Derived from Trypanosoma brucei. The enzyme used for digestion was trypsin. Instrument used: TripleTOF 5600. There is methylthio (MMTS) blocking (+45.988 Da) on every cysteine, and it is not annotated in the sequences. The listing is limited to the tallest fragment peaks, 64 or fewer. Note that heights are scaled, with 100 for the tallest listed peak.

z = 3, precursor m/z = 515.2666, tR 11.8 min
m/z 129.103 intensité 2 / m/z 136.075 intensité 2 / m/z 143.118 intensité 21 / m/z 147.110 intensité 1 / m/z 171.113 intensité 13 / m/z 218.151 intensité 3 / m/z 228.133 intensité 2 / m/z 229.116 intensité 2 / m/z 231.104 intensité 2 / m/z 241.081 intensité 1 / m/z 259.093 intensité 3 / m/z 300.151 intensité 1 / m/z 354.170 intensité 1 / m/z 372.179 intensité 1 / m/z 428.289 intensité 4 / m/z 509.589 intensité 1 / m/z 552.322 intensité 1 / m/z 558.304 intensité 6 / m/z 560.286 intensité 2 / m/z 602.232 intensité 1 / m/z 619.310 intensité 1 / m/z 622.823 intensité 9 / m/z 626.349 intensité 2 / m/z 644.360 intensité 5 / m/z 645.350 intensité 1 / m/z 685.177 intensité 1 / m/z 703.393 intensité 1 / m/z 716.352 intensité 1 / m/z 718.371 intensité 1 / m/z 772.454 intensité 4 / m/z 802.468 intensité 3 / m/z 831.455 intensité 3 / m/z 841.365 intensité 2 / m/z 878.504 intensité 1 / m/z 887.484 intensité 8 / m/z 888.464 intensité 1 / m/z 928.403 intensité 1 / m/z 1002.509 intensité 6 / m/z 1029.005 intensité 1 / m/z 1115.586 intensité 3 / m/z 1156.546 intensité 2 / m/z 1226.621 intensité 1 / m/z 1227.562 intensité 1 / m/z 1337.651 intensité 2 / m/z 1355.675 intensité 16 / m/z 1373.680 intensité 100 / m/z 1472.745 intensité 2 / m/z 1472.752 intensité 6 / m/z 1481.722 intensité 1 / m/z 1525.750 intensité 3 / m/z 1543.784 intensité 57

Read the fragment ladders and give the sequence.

The precursor is at m/z 515.2666, its charge is 3+, and its neutral mass is 1542.778 Da.

Reading the y ions from the C-terminus, with water plus a proton (19.018) as the start:
y1 147.110: +128.092 = K
y2 218.151: +71.041 = A
y4 428.289: +210.138 = perhaps L/I + P (order unknown)
y6 644.360: +216.071 = perhaps D + T, or E + S (order unknown)
y7 772.454: +128.094 = K
y8 887.484: +115.030 = D
y9 1002.509: +115.025 = D
y10 1115.586: +113.077 = L/I
y12 1373.680: +258.094 = a mass that would fit E + E
y13 1472.745: +99.065 = V
Beyond the last y ion, up to the whole peptide (MH+): 71.04 = A

b series, N-terminal end first, starting from the mass of a proton (1.007):
b2 171.113: +170.106 = perhaps A + V, or G + L/I (order unknown)
b3 300.151: +129.038 = E

Joining the ladders at b 300.151 and y 1115.586: 129.06 = E

These steps get as far as AVEELDDK{216.071}{210.138}AK, leaving the gaps open. L = Leu or Ile.

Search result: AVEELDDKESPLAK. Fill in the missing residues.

ES accounts for the 216.071 gap (calc. 216.075).
PL accounts for the 210.138 gap (calc. 210.137).
Peptide mass: 1542.778 Da (calculated).

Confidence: 0.99
Peaks accounted for: y1 (147.110), y2 (218.151), y4 (428.289), y6 (644.360), y7 (772.454), y8 (887.484), y9 (1002.509), y10 (1115.586), y10 2+ (558.304), y11 2+ (622.823), y12 (1373.680), y13 (1472.745), b2 (171.113), b3 (300.151), y1-H2O (129.103), y6-H2O (626.349), y11-H2O (1226.621), y12-H2O (1355.675), a2 (143.118), prec-NH3 3+ (509.589), prec (1543.784), int VE (229.116), int EE-H2O (241.081), int EE (259.093), int EEL (372.179)